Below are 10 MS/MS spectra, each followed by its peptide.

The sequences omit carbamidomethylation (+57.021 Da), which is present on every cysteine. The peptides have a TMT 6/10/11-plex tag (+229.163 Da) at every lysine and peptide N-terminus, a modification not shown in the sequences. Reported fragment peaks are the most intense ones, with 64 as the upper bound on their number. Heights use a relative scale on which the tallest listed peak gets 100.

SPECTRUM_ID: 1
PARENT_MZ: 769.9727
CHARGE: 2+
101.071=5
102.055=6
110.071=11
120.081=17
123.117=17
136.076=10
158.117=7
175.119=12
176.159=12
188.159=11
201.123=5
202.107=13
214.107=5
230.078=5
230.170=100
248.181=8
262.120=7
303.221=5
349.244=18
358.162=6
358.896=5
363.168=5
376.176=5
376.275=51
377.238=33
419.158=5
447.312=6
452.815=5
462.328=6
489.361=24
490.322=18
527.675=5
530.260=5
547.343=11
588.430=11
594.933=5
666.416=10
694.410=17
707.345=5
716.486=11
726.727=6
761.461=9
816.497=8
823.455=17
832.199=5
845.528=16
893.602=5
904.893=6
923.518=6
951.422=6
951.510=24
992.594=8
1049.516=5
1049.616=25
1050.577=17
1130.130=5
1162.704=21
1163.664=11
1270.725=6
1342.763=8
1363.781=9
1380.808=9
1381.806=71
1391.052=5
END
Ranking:
- FLGFEQVLK (99%)
Peak labels: 230.170 [whole tag] | 376.275 [y_1] | 377.238 [b_1] | 1049.616 [y_7] | 951.510 [b_6] | 489.361 [y_2] | 1162.704 [y_8] | 490.322 [b_2] | 349.244 [a_1] | 694.410 [b_4] | 823.455 [b_5] | 1050.577 [b_7] | 120.081 [immonium F] | 845.528 [y_5] | 1163.664 [b_8] | 588.430 [y_3] | 716.486 [y_4] | 547.343 [b_3] | 666.416 [a_4] | 761.461 [precursor-NH3(2+)] | 992.594 [y_6] | 462.328 [a_2] | 102.055 [immonium E] | 923.518 [a_6] | 101.071 [immonium Q]

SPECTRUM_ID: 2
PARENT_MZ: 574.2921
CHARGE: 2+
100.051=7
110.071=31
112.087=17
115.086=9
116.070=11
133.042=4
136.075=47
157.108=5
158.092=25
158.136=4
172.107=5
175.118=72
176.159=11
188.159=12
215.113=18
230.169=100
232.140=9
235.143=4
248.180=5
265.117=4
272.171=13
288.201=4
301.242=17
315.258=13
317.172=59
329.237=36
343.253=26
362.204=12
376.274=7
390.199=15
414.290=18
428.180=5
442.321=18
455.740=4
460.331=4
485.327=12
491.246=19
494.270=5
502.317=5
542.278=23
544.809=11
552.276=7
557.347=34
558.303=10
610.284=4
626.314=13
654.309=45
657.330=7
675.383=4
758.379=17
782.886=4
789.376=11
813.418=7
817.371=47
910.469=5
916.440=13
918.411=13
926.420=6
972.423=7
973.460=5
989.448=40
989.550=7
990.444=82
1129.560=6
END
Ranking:
- CTYYVGR (99%)
Peak labels: 230.169 [whole tag] | 175.118 [y_1] | 817.371 [b_4] | 136.075 [immonium Y] | 654.309 [b_3] | 158.092 [y_1-NH3] | 491.246 [b_2] | 215.113 [y_2-NH3] | 112.087 [immonium R-NH3] | 758.379 [y_6] | 390.199 [b_1] | 626.314 [a_3] | 916.440 [b_5] | 362.204 [a_1] | 789.376 [a_4] | 232.140 [y_2] | 657.330 [y_5] | 973.460 [b_6] | 428.180 [int(TYY)] | 494.270 [y_4] | 157.108 [y_1-H2O] | 133.042 [immonium C(cam)]

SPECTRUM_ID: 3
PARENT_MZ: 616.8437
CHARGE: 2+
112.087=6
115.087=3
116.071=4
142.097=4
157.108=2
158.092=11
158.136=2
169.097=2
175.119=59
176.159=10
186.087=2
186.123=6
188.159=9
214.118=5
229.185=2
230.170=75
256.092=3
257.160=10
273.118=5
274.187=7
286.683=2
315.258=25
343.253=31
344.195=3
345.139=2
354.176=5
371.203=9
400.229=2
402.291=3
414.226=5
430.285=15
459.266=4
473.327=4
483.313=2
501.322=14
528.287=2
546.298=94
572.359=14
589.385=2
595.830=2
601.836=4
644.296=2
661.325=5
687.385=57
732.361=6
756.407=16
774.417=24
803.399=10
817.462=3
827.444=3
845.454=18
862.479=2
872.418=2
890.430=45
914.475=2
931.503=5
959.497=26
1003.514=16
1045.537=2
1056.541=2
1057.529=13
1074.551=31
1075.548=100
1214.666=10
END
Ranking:
- LSAADSANVR (99%)
Peak labels: 546.298 [y_5] | 230.170 [whole tag] | 175.119 [y_1] | 687.385 [b_5] | 890.430 [y_9] | 343.253 [b_1] | 959.497 [b_8] | 315.258 [a_1] | 774.417 [b_6] | 845.454 [b_7] | 756.407 [b_6-H2O] | 430.285 [b_2] | 501.322 [b_3] | 572.359 [b_4] | 158.092 [y_1-NH3] | 257.160 [y_2-NH3] | 803.399 [y_8] | 371.203 [y_3-NH3] | 274.187 [y_2] | 112.087 [immonium R-NH3] | 732.361 [y_7] | 186.123 [int(NV-CO)] | 661.325 [y_6] | 214.118 [int(NV)] | 931.503 [a_8] | 273.118 [int(SAN)] | 473.327 [a_3] | 459.266 [y_4] | 817.462 [a_7] | 827.444 [b_7-H2O] | 402.291 [a_2] | 528.287 [y_5-H2O] | 186.087 [int(AN)] | 345.139 [int(SAAD)] | 157.108 [y_1-H2O] | 872.418 [y_9-H2O] | 644.296 [y_6-NH3] | 483.313 [b_3-H2O]

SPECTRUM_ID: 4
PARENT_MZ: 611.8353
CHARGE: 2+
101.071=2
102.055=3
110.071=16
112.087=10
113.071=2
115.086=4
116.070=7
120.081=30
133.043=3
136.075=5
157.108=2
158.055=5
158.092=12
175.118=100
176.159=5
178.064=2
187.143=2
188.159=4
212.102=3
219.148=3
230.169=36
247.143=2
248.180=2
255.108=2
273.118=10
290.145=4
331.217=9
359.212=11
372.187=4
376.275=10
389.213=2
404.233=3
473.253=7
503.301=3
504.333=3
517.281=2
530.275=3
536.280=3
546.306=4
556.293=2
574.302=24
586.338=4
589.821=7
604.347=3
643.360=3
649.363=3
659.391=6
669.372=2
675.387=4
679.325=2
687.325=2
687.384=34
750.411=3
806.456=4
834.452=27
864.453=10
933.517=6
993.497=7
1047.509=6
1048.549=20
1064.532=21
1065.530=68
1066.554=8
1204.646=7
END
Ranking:
- ENTLFVDR (99%)
Peak labels: 175.118 [y_1] | 230.169 [whole tag] | 687.384 [b_4] | 120.081 [immonium F] | 834.452 [b_5] | 574.302 [b_3] | 1048.549 [b_7] | 158.092 [y_1-NH3] | 359.212 [b_1] | 864.453 [y_7] | 112.087 [immonium R-NH3] | 273.118 [y_2-NH3] | 331.217 [a_1] | 473.253 [b_2] | 659.391 [a_4] | 933.517 [b_6] | 290.145 [y_2] | 372.187 [y_3-NH3] | 806.456 [a_5] | 546.306 [a_3] | 649.363 [y_5] | 102.055 [immonium E] | 750.411 [y_6] | 536.280 [y_4] | 219.148 [int(FV-CO)] | 157.108 [y_1-H2O] | 389.213 [y_3] | 247.143 [int(FV)] | 556.293 [b_3-H2O] | 669.372 [b_4-H2O]

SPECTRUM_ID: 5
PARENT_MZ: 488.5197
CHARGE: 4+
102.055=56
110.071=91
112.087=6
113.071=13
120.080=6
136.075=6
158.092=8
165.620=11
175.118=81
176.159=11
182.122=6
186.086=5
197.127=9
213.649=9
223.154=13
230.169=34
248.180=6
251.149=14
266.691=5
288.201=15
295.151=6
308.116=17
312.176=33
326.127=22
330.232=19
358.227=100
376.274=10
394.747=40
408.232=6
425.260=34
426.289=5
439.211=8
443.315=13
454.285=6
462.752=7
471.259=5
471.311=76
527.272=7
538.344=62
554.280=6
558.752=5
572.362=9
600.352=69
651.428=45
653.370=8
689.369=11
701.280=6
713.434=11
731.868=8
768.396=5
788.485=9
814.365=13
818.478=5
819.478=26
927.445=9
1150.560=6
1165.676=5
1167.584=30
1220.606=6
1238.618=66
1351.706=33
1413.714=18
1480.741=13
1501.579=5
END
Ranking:
- QLELANERDDLLHR (99%)
Peak labels: 358.227 [b_1] | 110.071 [immonium H] | 175.118 [y_1] | 471.311 [b_2] | 600.352 [b_3] | 1238.618 [y_10] | 538.344 [y_4] | 102.055 [immonium E] | 230.169 [whole tag] | 425.260 [y_3] | 1351.706 [y_11] | 312.176 [y_2] | 1167.584 [y_9] | 330.232 [a_1] | 1413.714 [b_10] | 251.149 [int(LH)] | 443.315 [a_2] | 223.154 [int(LH-CO)] | 1480.741 [y_12] | 713.434 [b_4] | 572.362 [a_3] | 158.092 [y_1-NH3] | 731.868 [y_12-H2O(2+)] | 653.370 [y_5] | 527.272 [y_8(2+)] | 462.752 [y_7(2+)] | 1220.606 [y_10-H2O] | 112.087 [immonium R-NH3] | 454.285 [b_2-NH3] | 1150.560 [y_9-NH3] | 408.232 [y_3-NH3] | 295.151 [y_2-NH3] | 186.086 [int(AN)] | 768.396 [y_6]

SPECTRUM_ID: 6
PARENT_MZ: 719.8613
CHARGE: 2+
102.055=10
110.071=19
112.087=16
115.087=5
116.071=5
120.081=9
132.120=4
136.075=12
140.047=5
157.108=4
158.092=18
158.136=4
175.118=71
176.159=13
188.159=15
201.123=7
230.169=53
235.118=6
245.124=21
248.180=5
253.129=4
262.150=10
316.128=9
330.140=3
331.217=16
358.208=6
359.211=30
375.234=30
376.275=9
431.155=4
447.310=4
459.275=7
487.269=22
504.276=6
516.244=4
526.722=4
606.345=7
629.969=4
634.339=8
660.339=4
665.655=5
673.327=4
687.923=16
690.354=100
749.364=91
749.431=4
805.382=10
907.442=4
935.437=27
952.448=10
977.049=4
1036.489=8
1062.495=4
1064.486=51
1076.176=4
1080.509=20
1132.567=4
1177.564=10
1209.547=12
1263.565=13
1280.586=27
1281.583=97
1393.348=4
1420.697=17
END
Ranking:
- EQFDWEISR (99%)
Peak labels: 690.354 [y_5] | 749.364 [b_4] | 175.118 [y_1] | 230.169 [whole tag] | 1064.486 [b_6] | 375.234 [y_3] | 359.211 [b_1] | 935.437 [b_5] | 487.269 [b_2] | 245.124 [y_2-NH3] | 1080.509 [y_8] | 158.092 [y_1-NH3] | 112.087 [immonium R-NH3] | 331.217 [a_1] | 805.382 [y_6] | 952.448 [y_7] | 102.055 [immonium E] | 262.150 [y_2] | 1177.564 [b_7] | 120.081 [immonium F] | 316.128 [int(WE)] | 634.339 [b_3] | 1036.489 [a_6] | 606.345 [a_3] | 201.123 [int(IS)] | 459.275 [a_2] | 358.208 [y_3-NH3] | 504.276 [y_4] | 431.155 [int(DWE)] | 1062.495 [y_8-H2O] | 907.442 [a_5] | 157.108 [y_1-H2O] | 673.327 [y_5-NH3] | 516.244 [int(WEIS)]

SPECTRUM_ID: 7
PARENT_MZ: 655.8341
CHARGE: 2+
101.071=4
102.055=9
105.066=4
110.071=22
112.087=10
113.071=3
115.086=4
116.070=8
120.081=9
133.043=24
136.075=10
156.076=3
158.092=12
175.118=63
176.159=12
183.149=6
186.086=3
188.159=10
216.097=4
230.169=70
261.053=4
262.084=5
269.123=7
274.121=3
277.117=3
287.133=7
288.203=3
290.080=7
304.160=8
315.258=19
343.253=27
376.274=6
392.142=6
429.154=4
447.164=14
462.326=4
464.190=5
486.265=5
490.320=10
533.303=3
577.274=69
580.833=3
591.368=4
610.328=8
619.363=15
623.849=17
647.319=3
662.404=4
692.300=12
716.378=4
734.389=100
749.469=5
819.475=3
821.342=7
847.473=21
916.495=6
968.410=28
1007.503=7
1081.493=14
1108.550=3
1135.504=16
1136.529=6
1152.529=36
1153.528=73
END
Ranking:
- LFEDICER (99%)
Peak labels: 734.389 [b_4] | 230.169 [whole tag] | 577.274 [y_4] | 175.118 [y_1] | 968.410 [y_7] | 343.253 [b_1] | 133.043 [immonium C(cam)] | 847.473 [b_5] | 315.258 [a_1] | 619.363 [b_3] | 447.164 [y_3-NH3] | 158.092 [y_1-NH3] | 692.300 [y_5] | 112.087 [immonium R-NH3] | 490.320 [b_2] | 120.081 [immonium F] | 102.055 [immonium E] | 304.160 [y_2] | 287.133 [y_2-NH3] | 290.080 [int(CE)] | 821.342 [y_6] | 1007.503 [b_6] | 392.142 [int(FED)] | 262.084 [int(CE-CO)] | 464.190 [y_3] | 591.368 [a_3] | 716.378 [b_4-H2O] | 462.326 [a_2] | 819.475 [a_5] | 647.319 [precursor-NH3(2+)] | 274.121 [int(IC)] | 277.117 [int(FE)]

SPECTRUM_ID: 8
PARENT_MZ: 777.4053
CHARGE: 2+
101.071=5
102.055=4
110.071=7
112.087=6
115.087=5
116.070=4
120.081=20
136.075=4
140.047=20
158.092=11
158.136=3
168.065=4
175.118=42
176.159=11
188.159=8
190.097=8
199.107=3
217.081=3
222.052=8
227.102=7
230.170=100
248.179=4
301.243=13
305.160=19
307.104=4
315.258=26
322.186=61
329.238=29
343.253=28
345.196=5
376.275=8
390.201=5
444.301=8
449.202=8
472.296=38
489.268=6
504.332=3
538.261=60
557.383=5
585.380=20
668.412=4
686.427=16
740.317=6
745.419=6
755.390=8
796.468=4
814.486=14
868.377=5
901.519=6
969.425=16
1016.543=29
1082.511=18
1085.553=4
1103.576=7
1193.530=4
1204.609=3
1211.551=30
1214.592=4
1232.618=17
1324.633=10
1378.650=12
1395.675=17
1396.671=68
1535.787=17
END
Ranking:
- IELTQSDSEFR (99%)
Peak labels: 230.170 [whole tag] | 322.186 [y_2] | 538.261 [y_4] | 175.118 [y_1] | 472.296 [b_2] | 1211.551 [y_10] | 1016.543 [b_7] | 343.253 [b_1] | 315.258 [a_1] | 585.380 [b_3] | 120.081 [immonium F] | 305.160 [y_2-NH3] | 1082.511 [y_9] | 1232.618 [b_9] | 686.427 [b_4] | 969.425 [y_8] | 814.486 [b_5] | 158.092 [y_1-NH3] | 444.301 [a_2] | 1103.576 [b_8] | 901.519 [b_6] | 740.317 [y_6] | 112.087 [immonium R-NH3] | 557.383 [a_3] | 868.377 [y_7] | 101.071 [immonium Q] | 668.412 [b_4-H2O] | 102.055 [immonium E] | 1193.530 [y_10-H2O] | 796.468 [b_5-H2O] | 217.081 [int(SE)]

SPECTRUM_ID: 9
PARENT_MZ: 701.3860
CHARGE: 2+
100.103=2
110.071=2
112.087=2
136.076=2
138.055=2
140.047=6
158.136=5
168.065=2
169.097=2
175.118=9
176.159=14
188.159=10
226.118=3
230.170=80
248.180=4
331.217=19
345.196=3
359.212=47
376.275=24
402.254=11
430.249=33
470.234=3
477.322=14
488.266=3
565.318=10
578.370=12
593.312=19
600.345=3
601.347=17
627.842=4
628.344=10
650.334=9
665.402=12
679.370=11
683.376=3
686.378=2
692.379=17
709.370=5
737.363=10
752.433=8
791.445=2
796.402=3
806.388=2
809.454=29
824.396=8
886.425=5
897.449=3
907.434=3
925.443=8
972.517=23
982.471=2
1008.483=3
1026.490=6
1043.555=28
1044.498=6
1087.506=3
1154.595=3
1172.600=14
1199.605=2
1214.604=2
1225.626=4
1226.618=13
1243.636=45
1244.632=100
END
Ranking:
- EAYGSSTTK (99%)
Peak labels: 230.170 [whole tag] | 359.212 [b_1] | 430.249 [b_2] | 809.454 [y_6] | 1043.555 [y_8] | 376.275 [y_1] | 972.517 [y_7] | 331.217 [a_1] | 593.312 [b_3] | 692.379 [precursor-H2O(2+)] | 477.322 [y_2] | 665.402 [y_4] | 578.370 [y_3] | 402.254 [a_2] | 737.363 [b_5] | 565.318 [a_3] | 650.334 [b_4] | 824.396 [b_6] | 925.443 [b_7] | 752.433 [y_5] | 1026.490 [b_8] | 709.370 [a_5] | 796.402 [a_6] | 907.434 [b_7-H2O] | 897.449 [a_7] | 1008.483 [b_8-H2O] | 791.445 [y_6-H2O] | 806.388 [b_6-H2O] | 136.076 [immonium Y]

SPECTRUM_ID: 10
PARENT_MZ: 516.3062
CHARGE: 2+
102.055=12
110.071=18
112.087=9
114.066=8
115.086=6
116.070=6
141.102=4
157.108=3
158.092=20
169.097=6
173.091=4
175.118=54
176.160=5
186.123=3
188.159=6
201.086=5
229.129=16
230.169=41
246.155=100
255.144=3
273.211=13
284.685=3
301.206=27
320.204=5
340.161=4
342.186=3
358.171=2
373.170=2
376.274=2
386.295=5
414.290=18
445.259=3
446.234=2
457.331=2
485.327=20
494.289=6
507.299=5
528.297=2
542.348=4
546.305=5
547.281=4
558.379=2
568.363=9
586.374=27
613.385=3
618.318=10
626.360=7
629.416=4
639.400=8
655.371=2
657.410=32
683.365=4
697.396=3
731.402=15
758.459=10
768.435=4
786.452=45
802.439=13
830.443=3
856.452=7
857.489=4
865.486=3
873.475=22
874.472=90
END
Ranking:
- ALATAEAR (99%)
Peak labels: 246.155 [y_2] | 175.118 [y_1] | 786.452 [b_6] | 230.169 [whole tag] | 657.410 [b_5] | 586.374 [b_4] | 301.206 [b_1] | 158.092 [y_1-NH3] | 485.327 [b_3] | 414.290 [b_2] | 229.129 [y_2-NH3] | 731.402 [y_7] | 273.211 [a_1] | 102.055 [immonium E] | 618.318 [y_6] | 758.459 [a_6] | 568.363 [b_4-H2O] | 112.087 [immonium R-NH3] | 639.400 [b_5-H2O] | 507.299 [precursor-H2O(2+)] | 386.295 [a_2] | 201.086 [int(AE)] | 547.281 [y_5] | 629.416 [a_5] | 857.489 [b_7] | 768.435 [b_6-H2O] | 173.091 [int(AT)] | 157.108 [y_1-H2O] | 558.379 [a_4] | 373.170 [int(ATAE)] | 446.234 [y_4] | 457.331 [a_3] | 358.171 [y_3-NH3]

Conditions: The sample under study is from Nematostella vectensis. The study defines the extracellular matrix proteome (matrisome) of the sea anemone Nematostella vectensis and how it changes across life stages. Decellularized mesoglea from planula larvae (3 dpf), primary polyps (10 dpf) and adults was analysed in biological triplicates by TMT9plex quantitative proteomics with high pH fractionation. Proteins were subjected to digestion with trypsin. Acquisition instrument: Q Exactive.